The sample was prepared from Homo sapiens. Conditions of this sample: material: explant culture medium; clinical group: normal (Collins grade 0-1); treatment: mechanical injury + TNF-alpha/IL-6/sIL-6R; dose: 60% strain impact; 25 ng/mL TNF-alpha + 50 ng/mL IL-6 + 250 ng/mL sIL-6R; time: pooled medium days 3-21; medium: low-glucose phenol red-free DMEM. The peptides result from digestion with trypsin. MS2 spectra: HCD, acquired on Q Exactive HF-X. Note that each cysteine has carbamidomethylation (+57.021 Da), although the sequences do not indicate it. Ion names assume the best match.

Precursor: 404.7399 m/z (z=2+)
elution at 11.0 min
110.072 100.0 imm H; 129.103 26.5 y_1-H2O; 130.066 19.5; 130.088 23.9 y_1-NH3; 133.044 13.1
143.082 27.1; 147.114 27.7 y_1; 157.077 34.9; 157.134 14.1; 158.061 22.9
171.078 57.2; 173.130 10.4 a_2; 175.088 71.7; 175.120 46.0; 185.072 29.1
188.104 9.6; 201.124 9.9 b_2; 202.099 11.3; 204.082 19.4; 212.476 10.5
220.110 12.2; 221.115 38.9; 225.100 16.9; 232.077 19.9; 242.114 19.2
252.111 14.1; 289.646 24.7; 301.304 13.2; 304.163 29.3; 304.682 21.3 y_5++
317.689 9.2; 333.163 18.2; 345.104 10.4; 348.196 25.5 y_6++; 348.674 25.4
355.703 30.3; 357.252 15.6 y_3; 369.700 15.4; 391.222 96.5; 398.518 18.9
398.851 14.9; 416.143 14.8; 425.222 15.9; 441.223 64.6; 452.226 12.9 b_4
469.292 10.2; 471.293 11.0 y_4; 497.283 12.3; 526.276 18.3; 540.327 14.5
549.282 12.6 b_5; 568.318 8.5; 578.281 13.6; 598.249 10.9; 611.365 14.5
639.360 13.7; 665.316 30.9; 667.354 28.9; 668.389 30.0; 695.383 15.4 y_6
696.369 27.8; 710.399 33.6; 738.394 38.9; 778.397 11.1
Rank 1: LSHNPLK
Probability correct: 99%
Formula: C36H61N11O10
Organism: Homo sapiens
Neutral mass: 807.465 Da
Stretches of unproven order: none